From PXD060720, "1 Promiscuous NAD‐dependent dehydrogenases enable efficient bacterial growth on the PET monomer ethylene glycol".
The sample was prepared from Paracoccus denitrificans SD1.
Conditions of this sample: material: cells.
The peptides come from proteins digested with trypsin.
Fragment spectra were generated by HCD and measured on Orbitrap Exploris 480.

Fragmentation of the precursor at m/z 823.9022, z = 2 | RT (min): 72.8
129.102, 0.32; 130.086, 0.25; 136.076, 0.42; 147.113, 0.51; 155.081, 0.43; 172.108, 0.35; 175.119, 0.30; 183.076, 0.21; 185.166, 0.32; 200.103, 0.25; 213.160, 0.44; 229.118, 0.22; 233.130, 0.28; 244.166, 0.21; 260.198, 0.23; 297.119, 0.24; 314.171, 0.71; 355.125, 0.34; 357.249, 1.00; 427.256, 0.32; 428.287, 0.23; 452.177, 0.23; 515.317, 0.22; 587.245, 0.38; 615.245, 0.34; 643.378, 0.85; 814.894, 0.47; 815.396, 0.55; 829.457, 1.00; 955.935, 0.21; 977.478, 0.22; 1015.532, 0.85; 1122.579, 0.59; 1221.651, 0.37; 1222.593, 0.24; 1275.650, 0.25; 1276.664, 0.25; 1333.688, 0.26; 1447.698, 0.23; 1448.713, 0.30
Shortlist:
1) QADGPYWWGASAPLK: 0.99
Modifications: none | Formula: C78H107N19O21 | Precursor mass error: +0.6 ppm | Matched intensity: 67% | Backbone bonds with an ion: 10 of 14 | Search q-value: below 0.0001 | Organism: Paracoccus denitrificans | Stretches of unproven order: Q1-A2, D3-G4, P5-Y6, G9-A10
Identified fragments:
129.102, 0.32 "y1-18"; 130.086, 0.25 "y1-17"; 136.076, 0.42 "imm(Y)"; 147.113, 0.51 "y1"; 155.081, 0.43 "internal-GP"; 172.108, 0.35 "a2"; 175.119, 0.30 "unknown"; 183.076, 0.21 "b2-17"; 185.166, 0.32 "unknown"; 200.103, 0.25 "b2"; 213.160, 0.44 "unknown"; 229.118, 0.22 "unknown"; 233.130, 0.28 "unknown"; 244.166, 0.21 "unknown"; 260.198, 0.23 "y2"; 297.119, 0.24 "b3-18"; 314.171, 0.71 "unknown"; 355.125, 0.34 "b4-17"; 357.249, 1.00 "y3"; 427.256, 0.32 "unknown"; 428.287, 0.23 "y4"; 452.177, 0.23 "b5-17"; 515.317, 0.22 "y5"; 587.245, 0.38 "unknown"; 615.245, 0.34 "b6-17"; 643.378, 0.85 "y7"; 814.894, 0.47 "p-18^2"; 815.396, 0.55 "p-18^2 13C"; 829.457, 1.00 "y8"; 955.935, 0.21 "unknown"; 977.478, 0.22 "unknown"; 1015.532, 0.85 "y9"; 1122.579, 0.59 "unknown"; 1221.651, 0.37 "unknown"; 1222.593, 0.24 "unknown"; 1275.650, 0.25 "y11"; 1276.664, 0.25 "y11 13C"; 1333.688, 0.26 "unknown"; 1447.698, 0.23 "y13"; 1448.713, 0.30 "y13 13C"